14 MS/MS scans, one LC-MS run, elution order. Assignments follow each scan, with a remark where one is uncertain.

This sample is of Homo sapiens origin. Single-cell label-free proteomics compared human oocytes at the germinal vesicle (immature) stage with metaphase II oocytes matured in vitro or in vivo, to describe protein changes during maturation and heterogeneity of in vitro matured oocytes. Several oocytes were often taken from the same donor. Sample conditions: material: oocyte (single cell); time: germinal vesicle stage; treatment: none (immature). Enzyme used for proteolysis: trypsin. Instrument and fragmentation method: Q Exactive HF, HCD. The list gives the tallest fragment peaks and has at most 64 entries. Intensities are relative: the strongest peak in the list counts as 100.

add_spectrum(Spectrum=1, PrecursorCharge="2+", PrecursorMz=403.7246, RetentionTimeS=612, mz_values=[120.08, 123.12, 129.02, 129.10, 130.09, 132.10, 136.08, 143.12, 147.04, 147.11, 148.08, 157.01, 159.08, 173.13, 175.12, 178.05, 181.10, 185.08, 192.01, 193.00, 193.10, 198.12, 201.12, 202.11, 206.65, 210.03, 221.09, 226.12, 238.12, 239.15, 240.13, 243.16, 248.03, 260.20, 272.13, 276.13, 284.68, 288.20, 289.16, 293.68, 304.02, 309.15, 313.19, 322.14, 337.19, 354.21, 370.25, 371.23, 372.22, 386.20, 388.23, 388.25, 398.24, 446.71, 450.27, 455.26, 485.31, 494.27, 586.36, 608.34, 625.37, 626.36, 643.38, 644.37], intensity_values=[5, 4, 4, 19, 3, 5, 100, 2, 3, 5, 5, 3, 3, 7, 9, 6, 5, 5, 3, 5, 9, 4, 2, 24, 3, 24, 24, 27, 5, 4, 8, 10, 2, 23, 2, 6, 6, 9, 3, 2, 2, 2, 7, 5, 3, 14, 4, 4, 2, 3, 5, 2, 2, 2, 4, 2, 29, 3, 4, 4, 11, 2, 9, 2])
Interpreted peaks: y1 = 132.10; Y immonium = 136.08; internal GT = 159.08; a2 = 193.10; internal PQ-CO = 198.12; b2 = 221.09; internal PQ = 226.12; y4(2+) = 243.16; y2 = 260.20; y5-H2O(2+) = 284.68; y5(2+) = 293.68; y6-H2O(2+) = 313.19; b3 = 322.14; internal PQK = 354.21; y3-H2O = 370.25; y3-NH3 = 371.23; y3 = 388.25; y4 = 485.31; y5 = 586.36; y6-H2O = 625.37; y6 = 643.38
Proposed sequence: YGTPQKL
Est. probability: 99%
Competing matches: none
Mods: none | Calculated monoisotopic mass: 805.4334 Da | Matched intensity: 57% | Organism: Homo sapiens

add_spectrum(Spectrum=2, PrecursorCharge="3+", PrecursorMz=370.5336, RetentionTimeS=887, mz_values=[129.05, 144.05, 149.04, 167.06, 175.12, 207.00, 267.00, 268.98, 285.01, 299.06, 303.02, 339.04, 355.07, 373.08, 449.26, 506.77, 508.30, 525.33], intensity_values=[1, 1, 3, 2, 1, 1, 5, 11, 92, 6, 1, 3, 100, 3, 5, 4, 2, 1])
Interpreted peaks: y1 = 175.12; y8(2+) = 449.26; y9(2+) = 506.77; y4-NH3 = 508.30; y4 = 525.33
Proposed sequence: PDGMALPRPR
Est. probability: 85%
Competing matches: none
Mods: none | Calculated monoisotopic mass: 1108.5811 Da | Matched intensity: 5% | Organism: Homo sapiens

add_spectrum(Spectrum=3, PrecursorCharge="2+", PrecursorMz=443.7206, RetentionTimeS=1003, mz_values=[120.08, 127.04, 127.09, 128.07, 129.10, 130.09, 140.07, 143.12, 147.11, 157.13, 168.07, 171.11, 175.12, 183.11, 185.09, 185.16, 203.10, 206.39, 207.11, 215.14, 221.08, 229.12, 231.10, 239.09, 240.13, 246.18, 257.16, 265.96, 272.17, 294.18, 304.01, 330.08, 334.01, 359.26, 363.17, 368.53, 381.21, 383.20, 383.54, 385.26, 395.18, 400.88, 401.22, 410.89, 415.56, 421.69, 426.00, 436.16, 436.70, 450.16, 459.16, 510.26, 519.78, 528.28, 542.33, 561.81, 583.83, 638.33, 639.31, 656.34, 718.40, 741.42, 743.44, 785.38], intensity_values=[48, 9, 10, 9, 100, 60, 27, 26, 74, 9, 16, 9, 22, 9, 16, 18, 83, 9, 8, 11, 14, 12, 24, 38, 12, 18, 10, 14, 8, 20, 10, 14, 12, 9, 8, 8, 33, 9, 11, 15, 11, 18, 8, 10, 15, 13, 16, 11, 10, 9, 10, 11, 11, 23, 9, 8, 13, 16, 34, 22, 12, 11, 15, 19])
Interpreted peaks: F immonium = 120.08; y1-H2O = 129.10; y1-NH3 = 130.09; y1 = 147.11; a2 = 203.10; b2 = 231.10; y2 = 294.18; internal QFS = 363.17; y3 = 381.21; y4 = 528.28; y5-H2O = 638.33; y5-NH3 = 639.31; y5 = 656.34; y6 = 785.38
Proposed sequence: TEQFSFK
Est. probability: 99%
Competing matches: none
Mods: none | Calculated monoisotopic mass: 885.4232 Da | Matched intensity: 47% | Organism: Homo sapiens

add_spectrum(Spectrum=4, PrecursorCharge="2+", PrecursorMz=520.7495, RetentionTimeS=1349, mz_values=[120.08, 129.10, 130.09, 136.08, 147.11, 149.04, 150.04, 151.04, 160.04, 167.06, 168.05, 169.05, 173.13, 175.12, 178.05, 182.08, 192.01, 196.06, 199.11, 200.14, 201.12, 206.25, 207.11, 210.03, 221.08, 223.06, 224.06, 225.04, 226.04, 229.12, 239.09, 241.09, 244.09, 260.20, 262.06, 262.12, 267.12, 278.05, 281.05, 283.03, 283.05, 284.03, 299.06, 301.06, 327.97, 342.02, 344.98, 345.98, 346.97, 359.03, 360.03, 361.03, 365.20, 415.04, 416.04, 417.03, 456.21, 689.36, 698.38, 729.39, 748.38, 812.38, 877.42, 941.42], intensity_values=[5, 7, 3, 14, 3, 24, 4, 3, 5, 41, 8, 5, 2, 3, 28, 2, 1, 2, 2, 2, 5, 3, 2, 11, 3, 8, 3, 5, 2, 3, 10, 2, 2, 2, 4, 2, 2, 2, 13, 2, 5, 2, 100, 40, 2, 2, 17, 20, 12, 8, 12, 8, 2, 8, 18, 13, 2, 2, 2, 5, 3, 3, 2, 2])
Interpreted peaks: none made
Proposed sequence: no peptide assigned

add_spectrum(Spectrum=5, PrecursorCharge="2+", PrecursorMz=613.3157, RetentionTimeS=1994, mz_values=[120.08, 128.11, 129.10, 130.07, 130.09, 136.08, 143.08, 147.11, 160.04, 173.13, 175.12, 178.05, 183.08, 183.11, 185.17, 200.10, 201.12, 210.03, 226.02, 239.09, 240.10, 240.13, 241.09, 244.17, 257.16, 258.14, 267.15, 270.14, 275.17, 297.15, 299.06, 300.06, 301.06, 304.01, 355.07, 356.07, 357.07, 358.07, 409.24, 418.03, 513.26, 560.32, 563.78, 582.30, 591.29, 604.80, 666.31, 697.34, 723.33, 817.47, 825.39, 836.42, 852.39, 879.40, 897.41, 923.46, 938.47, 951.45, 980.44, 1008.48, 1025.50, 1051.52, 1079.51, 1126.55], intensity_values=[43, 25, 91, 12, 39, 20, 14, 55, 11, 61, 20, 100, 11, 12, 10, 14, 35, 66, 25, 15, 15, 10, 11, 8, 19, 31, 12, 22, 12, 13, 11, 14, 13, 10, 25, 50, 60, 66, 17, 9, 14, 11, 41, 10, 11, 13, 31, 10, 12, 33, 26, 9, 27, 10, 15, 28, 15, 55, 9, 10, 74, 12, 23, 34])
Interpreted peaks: y1-H2O = 129.10; y1-NH3 = 130.09; y1 = 147.11; a2 = 173.13; b2-H2O = 183.11; b2 = 201.12; y2-H2O = 257.16; y2-NH3 = 258.14; b3-H2O = 270.14; y2 = 275.17; y8(2+) = 513.26; y4 = 560.32; y9(2+) = 563.78; prec-NH3(2+) = 604.80; b6 = 666.31; y6 = 825.39; b7 = 852.39; a8 = 923.46; y7 = 938.47; b8 = 951.45; y8-NH3 = 1008.48; y8 = 1025.50; a9 = 1051.52; b9 = 1079.51; y9 = 1126.55
Proposed sequence: VTSIQDWVQK + a sodium ion in place of a proton (+21.982 Da) (site open)
Est. probability: 90%
Competing matches: none
Organism: Homo sapiens

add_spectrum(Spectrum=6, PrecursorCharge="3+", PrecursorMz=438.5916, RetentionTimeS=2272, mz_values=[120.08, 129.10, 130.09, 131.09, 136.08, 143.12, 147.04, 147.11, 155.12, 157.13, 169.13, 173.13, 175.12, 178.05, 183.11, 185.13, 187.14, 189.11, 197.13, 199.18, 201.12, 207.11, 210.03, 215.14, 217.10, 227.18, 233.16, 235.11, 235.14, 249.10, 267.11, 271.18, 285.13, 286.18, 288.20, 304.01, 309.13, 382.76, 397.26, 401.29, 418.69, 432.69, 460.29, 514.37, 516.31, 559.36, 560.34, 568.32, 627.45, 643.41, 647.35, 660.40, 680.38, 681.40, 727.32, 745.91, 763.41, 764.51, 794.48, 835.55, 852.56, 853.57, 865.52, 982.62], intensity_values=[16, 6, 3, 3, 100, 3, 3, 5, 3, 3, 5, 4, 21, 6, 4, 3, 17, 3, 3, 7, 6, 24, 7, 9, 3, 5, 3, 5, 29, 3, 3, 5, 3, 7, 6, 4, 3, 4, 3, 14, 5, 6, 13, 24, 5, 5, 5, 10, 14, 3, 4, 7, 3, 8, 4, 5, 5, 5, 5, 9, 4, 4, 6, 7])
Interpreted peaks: y1-H2O = 129.10; y1-NH3 = 130.09; Y immonium = 136.08; y1 = 147.11; a2 = 207.11; b2 = 235.11; internal TLA = 286.18; internal GNH = 309.13; y3 = 397.26; y5 = 568.32; y6 = 681.40; y7 = 794.48; y8 = 865.52
Proposed sequence: AYTLALLGNHLK
Est. probability: 90%
Competing matches: none
Mods: none | Calculated monoisotopic mass: 1312.7503 Da | Matched intensity: 35% | Organism: Homo sapiens

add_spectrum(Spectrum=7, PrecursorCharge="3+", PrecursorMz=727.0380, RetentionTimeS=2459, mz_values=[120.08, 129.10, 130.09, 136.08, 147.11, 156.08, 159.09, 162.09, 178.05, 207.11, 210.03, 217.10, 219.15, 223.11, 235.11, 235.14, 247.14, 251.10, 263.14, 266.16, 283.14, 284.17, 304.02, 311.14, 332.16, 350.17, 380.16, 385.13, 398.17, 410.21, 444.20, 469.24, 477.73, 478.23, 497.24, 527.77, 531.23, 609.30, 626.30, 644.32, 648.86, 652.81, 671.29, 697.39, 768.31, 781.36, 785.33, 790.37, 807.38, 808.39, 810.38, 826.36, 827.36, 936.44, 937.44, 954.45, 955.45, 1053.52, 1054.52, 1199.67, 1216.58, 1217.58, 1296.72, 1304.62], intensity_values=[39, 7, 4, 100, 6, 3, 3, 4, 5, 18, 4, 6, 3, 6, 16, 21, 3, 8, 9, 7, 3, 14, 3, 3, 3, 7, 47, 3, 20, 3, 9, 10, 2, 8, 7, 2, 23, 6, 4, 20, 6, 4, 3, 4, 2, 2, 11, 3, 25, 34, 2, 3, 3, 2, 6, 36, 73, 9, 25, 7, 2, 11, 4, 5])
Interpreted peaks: F immonium = 120.08; y12(2+) = 648.86; b6 = 671.29; y13(2+) = 697.39; b7-NH3 = 768.31; b7 = 785.33; y11 = 1199.67; y12 = 1296.72
Proposed sequence: HGSNFQNPPPGTVIDVELTR with an M+1 precursor
Est. probability: 40%
Competing matches: none

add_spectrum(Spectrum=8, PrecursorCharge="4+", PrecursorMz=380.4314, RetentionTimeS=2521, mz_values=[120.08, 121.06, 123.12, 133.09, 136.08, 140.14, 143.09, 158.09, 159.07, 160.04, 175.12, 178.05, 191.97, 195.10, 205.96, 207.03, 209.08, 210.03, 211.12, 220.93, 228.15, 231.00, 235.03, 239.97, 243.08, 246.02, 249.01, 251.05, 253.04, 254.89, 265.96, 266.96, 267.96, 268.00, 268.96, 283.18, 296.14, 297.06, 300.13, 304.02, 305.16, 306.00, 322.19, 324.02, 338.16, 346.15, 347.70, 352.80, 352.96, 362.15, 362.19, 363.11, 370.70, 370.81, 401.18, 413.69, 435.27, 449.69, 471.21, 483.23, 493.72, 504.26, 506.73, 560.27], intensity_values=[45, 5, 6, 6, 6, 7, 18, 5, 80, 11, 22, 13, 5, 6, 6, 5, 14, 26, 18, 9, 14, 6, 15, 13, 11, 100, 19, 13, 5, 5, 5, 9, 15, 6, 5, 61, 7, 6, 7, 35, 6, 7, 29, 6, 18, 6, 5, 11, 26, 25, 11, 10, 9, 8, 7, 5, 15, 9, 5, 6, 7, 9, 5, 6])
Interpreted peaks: F immonium = 120.08; y1-NH3 = 158.09; y1 = 175.12; b2-NH3 = 211.12; b2 = 228.15; y2-NH3 = 305.16; y2 = 322.19; y3 = 435.27; y11(3+) = 483.23; b4 = 504.26
Proposed sequence: ARFEELNADLFR and a calcium ion in place of two protons (+37.947 Da), position not fixed by the fragments
Est. probability: 90%
Competing matches: none

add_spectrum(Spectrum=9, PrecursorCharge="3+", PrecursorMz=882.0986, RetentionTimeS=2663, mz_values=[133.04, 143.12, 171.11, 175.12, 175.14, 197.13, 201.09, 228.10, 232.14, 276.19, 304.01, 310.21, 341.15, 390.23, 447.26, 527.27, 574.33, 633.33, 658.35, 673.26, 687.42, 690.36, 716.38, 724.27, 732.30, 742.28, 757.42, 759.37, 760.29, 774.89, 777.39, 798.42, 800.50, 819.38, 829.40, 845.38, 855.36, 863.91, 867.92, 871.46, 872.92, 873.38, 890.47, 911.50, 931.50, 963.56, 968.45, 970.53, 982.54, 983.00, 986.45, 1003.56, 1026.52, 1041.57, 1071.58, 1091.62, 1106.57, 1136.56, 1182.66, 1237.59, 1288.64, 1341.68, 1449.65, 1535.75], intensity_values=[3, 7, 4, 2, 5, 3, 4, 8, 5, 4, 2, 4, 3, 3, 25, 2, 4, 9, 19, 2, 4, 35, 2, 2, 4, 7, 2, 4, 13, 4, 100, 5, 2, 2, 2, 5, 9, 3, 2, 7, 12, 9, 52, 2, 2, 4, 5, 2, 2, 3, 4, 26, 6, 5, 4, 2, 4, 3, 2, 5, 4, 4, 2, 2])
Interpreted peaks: a2 = 143.12; b2 = 171.11; y1 = 175.12; y5 = 527.27; y16(2+) = 774.89; y8 = 798.42; y9 = 911.50; y19(2+) = 931.50; y10 = 982.54; y20(2+) = 983.00; y21(2+) = 1026.52; y23(2+) = 1136.56; y12 = 1182.66; y25(2+) = 1237.59
Proposed sequence: AVSDGYSCVTLGGDHSLAIGTISGHAR
Est. probability: 90%
Competing matches: none
Mods: none | Calculated monoisotopic mass: 2643.2711 Da | Matched intensity: 10% | Organism: Homo sapiens

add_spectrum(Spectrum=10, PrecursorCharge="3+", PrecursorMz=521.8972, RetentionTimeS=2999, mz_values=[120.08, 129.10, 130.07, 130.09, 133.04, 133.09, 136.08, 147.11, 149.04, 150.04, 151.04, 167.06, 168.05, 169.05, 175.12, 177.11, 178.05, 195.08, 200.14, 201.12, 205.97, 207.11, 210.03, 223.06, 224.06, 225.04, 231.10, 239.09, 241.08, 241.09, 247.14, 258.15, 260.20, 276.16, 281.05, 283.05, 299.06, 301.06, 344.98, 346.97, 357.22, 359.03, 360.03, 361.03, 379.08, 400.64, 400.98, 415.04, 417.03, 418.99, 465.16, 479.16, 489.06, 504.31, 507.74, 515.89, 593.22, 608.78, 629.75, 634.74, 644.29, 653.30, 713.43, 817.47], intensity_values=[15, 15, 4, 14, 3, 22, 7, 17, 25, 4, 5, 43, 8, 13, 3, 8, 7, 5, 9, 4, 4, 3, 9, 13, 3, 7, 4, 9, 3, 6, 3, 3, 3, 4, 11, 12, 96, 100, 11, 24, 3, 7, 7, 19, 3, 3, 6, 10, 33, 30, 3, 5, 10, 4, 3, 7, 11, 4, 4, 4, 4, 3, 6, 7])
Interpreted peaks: y1-H2O = 129.10; y1-NH3 = 130.09; Y immonium = 136.08; y1 = 147.11; a2 = 231.10; b2-H2O = 241.08; y2 = 260.20; y8-H2O(2+) = 507.74; prec-H2O(3+) = 515.89; y10-H2O(2+) = 608.78; y11-H2O(2+) = 644.29; y11(2+) = 653.30
Proposed sequence: EEASDYLELDTIK with a calcium ion in place of two protons (+37.947 Da) (unlocalised)
Est. probability: 35%
Competing matches: none

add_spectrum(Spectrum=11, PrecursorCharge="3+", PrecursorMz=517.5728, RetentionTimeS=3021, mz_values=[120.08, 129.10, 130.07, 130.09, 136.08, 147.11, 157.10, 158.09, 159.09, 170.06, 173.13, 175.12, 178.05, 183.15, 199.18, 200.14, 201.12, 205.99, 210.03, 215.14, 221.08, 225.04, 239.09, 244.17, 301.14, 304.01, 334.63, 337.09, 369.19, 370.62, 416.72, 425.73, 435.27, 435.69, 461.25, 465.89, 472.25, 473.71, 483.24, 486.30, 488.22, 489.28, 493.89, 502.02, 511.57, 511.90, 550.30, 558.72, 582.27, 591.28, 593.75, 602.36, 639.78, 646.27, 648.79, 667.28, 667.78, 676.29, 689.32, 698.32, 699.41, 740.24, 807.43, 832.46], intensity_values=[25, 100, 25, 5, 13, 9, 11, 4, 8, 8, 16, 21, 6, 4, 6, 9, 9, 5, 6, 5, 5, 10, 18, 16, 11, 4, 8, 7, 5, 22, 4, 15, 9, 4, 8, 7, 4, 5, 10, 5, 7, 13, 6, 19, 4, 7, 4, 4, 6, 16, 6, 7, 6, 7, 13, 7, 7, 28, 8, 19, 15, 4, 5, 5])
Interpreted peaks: F immonium = 120.08; y1-NH3 = 158.09; y1 = 175.12; b2 = 200.14; y3 = 435.27; b7(2+) = 435.69; y11(3+) = 493.89; prec-H2O(3+) = 511.57; prec-NH3(3+) = 511.90; y4 = 550.30; b9(2+) = 558.72; y9-H2O(2+) = 593.75; y10-H2O(2+) = 667.28; y10-H2O(2+) M+1 = 667.78; y10(2+) = 676.29
Proposed sequence: AKFEELNMDLFR with a calcium ion in place of two protons (+37.947 Da); the site is not settled
Est. probability: 35%
Competing matches: none

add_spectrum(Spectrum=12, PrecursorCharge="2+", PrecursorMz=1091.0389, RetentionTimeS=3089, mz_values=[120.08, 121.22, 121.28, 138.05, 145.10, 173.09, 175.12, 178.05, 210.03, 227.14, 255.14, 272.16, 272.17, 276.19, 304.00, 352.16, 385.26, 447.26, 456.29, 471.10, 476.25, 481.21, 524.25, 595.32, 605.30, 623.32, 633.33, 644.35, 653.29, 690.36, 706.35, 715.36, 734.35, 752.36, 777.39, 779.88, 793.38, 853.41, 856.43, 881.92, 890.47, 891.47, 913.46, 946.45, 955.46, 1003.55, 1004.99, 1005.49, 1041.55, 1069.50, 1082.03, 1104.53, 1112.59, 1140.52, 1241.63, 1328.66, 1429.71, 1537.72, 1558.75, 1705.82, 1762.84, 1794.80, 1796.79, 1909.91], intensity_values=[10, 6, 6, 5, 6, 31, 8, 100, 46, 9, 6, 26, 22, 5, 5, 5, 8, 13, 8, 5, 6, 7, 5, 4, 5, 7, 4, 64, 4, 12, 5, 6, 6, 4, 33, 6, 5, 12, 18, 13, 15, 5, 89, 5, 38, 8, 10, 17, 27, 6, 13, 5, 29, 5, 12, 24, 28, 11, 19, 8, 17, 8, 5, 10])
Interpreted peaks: F immonium = 120.08; a2 = 145.10; b2 = 173.09; y1 = 175.12; y2-NH3 = 255.14; b3 = 272.16; y2 = 272.17; internal FGF = 352.16; y3 = 385.26; y4 = 456.29; b5 = 476.25; internal FGFE = 481.21; a6 = 595.32; b6 = 623.32; y6 = 644.35; y14-H2O(2+) = 706.35; y14(2+) = 715.36; b7-H2O = 734.35; b7 = 752.36; y15(2+) = 779.88; b8 = 853.41; y8 = 856.43; y17(2+) = 881.92; y9 = 913.46; b19-H2O(2+) = 946.45; b19(2+) = 955.46; y19(2+) = 1004.99; y19(2+) M+1 = 1005.49; y10 = 1041.55; prec-H2O(2+) = 1082.03; y11 = 1112.59; b11 = 1140.52; y12 = 1241.63; y13 = 1328.66; y14 = 1429.71; b15 = 1537.72; y15 = 1558.75; y16 = 1705.82; y17 = 1762.84; b19 = 1909.91
Proposed sequence: TAVFGFETSEAKGPDGMALPR
Est. probability: 99%
Competing matches: none
Mods: none | Calculated monoisotopic mass: 2180.0572 Da | Matched intensity: 67% | Organism: Homo sapiens

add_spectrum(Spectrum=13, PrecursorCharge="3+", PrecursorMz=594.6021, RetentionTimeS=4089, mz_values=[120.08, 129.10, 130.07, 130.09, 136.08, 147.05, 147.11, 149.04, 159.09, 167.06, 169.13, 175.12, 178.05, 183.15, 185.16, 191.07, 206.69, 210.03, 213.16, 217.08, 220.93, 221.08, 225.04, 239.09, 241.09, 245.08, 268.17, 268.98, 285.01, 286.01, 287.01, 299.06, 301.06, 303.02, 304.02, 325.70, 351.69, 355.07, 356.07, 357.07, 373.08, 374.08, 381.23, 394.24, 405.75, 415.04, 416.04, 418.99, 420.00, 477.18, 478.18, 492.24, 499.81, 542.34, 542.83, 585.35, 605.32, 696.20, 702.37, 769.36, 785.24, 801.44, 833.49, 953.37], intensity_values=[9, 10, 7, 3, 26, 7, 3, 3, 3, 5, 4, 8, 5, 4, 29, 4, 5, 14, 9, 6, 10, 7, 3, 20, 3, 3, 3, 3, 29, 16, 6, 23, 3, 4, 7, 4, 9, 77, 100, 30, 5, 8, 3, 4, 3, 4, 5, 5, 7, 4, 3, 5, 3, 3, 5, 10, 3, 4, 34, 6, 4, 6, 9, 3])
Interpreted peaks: W immonium = 159.09; y1 = 175.12; a2 = 217.08; b2 = 245.08; y5(2+) = 351.69; y3 = 492.24; y4 = 605.32; y5 = 702.37; y13(2+) = 769.36; b7 = 785.24; y6 = 801.44
Proposed sequence: DESAEAC(cam)PVVPLWMR with a sodium ion in place of a proton (+21.982 Da); the site is not settled
Est. probability: 40%
Competing matches: none

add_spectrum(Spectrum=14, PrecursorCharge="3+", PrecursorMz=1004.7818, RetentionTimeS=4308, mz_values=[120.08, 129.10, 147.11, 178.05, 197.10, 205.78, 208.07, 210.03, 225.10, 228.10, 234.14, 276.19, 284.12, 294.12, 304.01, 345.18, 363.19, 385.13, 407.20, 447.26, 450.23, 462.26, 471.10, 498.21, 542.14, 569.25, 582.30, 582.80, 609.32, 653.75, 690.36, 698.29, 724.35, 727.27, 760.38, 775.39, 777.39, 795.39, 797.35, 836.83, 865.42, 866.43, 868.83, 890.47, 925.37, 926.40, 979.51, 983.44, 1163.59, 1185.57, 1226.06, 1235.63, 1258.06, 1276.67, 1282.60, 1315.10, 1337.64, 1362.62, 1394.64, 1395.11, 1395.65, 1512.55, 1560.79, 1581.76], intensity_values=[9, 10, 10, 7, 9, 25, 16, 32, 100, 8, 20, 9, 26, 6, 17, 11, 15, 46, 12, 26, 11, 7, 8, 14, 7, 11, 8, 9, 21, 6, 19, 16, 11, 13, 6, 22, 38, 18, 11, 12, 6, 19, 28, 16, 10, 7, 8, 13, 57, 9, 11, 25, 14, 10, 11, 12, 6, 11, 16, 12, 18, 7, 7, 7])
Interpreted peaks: F immonium = 120.08; y1-H2O = 129.10; y1 = 147.11; a2 = 197.10; b2 = 225.10; y2 = 234.14; internal PAD = 284.12; y3-H2O = 345.18; y3 = 363.19; b3 = 385.13; y4 = 462.26; b4 = 498.21; b5 = 569.25; y11(2+) = 582.30; y11(2+) M+1 = 582.80; y5 = 609.32; b11(2+) = 653.75; b6 = 698.29; y6 = 724.35; b12(2+) = 727.27; y7 = 795.39; b7 = 797.35; y8 = 866.43; b15(2+) = 868.83; b16(2+) = 925.37; b8 = 926.40; y9 = 979.51; y11 = 1163.59; y23-CH4SO(2+) = 1226.06; y23(2+) = 1258.06; y12 = 1276.67
Proposed sequence: SHC(cam)IAEVENDEM(ox)PADLPSLAADFVESK plus a sodium ion in place of a proton (+21.982 Da), site not determined
Est. probability: 90%
Competing matches: none
Organism: Homo sapiens